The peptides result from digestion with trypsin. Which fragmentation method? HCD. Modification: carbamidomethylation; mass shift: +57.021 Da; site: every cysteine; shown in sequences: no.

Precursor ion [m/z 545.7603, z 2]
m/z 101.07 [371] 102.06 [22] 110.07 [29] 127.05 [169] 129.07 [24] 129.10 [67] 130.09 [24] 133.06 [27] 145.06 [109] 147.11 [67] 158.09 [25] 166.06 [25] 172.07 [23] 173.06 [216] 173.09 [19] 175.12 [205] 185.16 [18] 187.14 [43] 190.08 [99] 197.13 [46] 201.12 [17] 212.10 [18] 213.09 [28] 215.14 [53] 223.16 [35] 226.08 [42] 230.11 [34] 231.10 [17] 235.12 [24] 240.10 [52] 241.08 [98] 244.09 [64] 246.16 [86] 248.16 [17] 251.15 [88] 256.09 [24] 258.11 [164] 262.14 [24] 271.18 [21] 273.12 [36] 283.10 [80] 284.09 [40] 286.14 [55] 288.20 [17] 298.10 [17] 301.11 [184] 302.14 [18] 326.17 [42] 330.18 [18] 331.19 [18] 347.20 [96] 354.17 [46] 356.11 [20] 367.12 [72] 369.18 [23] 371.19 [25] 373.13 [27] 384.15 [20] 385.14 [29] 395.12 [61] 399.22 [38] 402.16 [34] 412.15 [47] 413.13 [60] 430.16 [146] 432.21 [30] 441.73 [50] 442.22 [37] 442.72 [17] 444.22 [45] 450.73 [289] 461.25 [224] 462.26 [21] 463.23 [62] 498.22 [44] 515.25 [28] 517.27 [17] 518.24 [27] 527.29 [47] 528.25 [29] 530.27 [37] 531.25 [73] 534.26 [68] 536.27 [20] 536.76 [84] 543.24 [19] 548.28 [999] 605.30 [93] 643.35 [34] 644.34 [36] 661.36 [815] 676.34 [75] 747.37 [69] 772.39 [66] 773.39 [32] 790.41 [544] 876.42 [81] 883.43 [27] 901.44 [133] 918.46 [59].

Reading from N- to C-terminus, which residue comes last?
Residue: arginine (R).

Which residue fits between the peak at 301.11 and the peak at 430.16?
With a residue mass of 129.04, glutamate (E) matches the gap of 129.05.

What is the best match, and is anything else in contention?
GDQELSNTAR, 99%

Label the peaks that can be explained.
- y(5), 548.28
- y(6), 661.36
- y(7), 790.41
- immonium Q, 101.07
- y(8)-H2O++, 450.73
- y(4), 461.25
- b(2), 173.06
- y(1), 175.12
- b(3), 301.11
- int. QE, 258.11
- b(4), 430.16
- y(8)-NH3, 901.44
- a(2), 145.06
- y(3), 347.20
- y(2), 246.16
- b(3)-H2O, 283.10
- y(5)-NH3, 531.25
- y(7)-H2O, 772.39
- int. DQ, 244.09
- b(4)-NH3, 413.13
- y(8), 918.46
- int. QE-H2O, 240.10
- b(4)-H2O, 412.15
- y(4)-NH3, 444.22
- b(3)-NH3, 284.09
- y(5)-H2O, 530.27
- y(6)-NH3, 644.34
- a(3), 273.12
- y(6)-H2O, 643.35
- int. QE-CO, 230.11
- a(4), 402.16
- a(5), 515.25
- y(1)-NH3, 158.09
- int. QEL, 371.19
- immonium E, 102.06
- b(5), 543.24
- int. TA, 173.09
- y(6)++, 331.19
- y(3)-NH3, 330.18
- int. LS, 201.12

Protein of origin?
Titin (TTN, Q8WZ42), residues 23507 to 23516.

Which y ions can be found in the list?
y1, y2, y3, y4, y5, y6, y7 and y8.

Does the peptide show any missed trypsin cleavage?
None were missed.

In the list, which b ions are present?
b2, b3, b4 and b5.